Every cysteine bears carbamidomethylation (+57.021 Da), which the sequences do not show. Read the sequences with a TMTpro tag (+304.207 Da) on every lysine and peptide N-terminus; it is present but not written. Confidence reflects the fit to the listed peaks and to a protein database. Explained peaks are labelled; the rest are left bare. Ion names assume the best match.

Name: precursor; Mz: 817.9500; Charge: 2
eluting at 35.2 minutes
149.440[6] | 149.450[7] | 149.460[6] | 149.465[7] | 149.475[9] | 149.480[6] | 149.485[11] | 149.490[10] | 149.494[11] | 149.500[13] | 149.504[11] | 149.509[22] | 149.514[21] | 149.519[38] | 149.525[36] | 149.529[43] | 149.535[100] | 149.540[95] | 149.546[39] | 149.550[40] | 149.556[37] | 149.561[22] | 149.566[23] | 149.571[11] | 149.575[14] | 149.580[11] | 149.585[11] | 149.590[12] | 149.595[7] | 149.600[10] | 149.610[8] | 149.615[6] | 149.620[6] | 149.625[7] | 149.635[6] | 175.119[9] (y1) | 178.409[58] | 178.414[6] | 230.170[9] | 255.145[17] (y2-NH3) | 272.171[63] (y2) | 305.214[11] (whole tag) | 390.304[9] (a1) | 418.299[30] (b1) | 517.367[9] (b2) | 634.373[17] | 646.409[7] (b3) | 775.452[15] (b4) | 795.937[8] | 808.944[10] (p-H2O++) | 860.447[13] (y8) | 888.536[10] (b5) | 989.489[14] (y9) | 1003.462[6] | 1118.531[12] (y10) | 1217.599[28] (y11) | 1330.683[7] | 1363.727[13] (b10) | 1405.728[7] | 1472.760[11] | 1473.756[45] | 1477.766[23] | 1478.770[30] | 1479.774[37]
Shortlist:
1. LVEELTTSGEPR - 99%
Modifications: only the fixed ones | Molecular formula: C64[13C]7H120N16[15N]2O25 | Explained intensity: 21% | Bonds covered: 7 of 11 | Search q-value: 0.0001 | Organism: Homo sapiens | Precursor neutral mass: 1633.885 Da | Residues whose order the peaks leave open: T6-E10

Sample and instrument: The sample was sourced from Homo sapiens. Protease for the digest: trypsin. Fragmentation was carried out by HCD, with Orbitrap Fusion Lumos as the instrument.